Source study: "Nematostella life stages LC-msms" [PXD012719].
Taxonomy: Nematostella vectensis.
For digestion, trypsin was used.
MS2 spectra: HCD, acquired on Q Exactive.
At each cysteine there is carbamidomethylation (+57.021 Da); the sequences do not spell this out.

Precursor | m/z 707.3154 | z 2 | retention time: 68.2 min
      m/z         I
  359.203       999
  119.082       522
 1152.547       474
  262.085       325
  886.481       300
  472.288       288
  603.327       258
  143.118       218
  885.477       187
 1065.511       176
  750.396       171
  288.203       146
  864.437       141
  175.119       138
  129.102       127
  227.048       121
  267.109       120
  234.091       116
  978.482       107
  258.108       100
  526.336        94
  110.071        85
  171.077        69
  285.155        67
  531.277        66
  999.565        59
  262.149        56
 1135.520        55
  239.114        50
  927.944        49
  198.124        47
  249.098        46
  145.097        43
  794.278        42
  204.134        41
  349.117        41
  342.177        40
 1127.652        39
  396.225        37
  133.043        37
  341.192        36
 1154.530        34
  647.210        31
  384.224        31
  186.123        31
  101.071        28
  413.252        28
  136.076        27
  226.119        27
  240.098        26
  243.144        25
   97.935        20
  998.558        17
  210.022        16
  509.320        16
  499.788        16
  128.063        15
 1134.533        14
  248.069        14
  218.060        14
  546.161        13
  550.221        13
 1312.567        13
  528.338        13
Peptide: TCSSNNFMLPSR, 99%
Mods: only the fixed ones
Chemical formula: C57H92N18O20S2
Theoretical neutral mass: 1412.6177 Da
Precursor error: -1.0 ppm
Matched intensity: 54%
Bonds covered: 11 of 11
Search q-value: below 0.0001
Organism: Nematostella vectensis
Precursor neutral mass: 1412.616 Da
Order taken from the database: none
Explained peaks:
* 175.12 = y1
* 262.15 = y2
* 359.20 = y3
* 472.29 = y4
* 603.33 = y5
* 750.40 = y6
* 864.44 = y7
* 978.48 = y8
* 1065.51 = y9
* 1152.55 = y10
* 1312.57 = y11
* 262.09 = b2
* 349.12 = b3
* 341.19 = y3-H2O
* 342.18 = y3-NH3
* 1134.53 = y10-H2O
* 1135.52 = y10-NH3
* 647.21 = b6-NH3
* 794.28 = b7-NH3
* 234.09 = a2
* 248.07 = int(CS)
* 133.04 = imm(C(cam))